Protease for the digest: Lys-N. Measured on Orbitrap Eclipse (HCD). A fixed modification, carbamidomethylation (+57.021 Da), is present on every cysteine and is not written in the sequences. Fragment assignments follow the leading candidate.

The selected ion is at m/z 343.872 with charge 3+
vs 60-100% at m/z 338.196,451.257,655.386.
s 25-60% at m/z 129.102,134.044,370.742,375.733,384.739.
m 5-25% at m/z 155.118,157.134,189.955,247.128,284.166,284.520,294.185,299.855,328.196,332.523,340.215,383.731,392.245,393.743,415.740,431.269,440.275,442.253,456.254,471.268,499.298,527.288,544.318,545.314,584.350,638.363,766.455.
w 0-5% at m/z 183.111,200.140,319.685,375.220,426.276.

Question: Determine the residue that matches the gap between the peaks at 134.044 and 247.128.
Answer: The two peaks differ by 113.084; this matches leucine or isoleucine (L/I), residue mass 113.084.

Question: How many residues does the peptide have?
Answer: A total of 9 residues.

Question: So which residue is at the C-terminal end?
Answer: It is aspartate (D).

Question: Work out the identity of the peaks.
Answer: 134.044: y1, 247.128: y2, 375.220: y3, 415.740: y7(2+), 451.257: y8(2+), 200.140: b2, 584.350: b5, 655.386: b6, 328.196: b6(2+), 392.245: b7(2+), 442.253: y8-H2O(2+), 183.111: b2-NH3, 284.166: b5-NH3(2+), 638.363: b6-NH3, 319.685: b6-NH3(2+), 766.455: b7-NH3, 383.731: b7-NH3(2+), 440.275: b8-NH3(2+), 338.196: p-NH3(3+), 456.254: int(ALRD), 471.268: int(RDAK)

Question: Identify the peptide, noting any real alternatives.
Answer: KALRDAKLD
Conf.: very strong, 99%

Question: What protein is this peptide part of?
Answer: Heat shock-related 70 kDa protein 2 (HSPA2, P54652), residues 322 to 330 (not unique: other genes encoding it, 4).

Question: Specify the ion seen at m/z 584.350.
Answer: The ion at m/z 584.350 is b5, corresponding to the first 5 residues (KALRD), charge 1+.

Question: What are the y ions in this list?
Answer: y1, y2, y3, y7 and y8.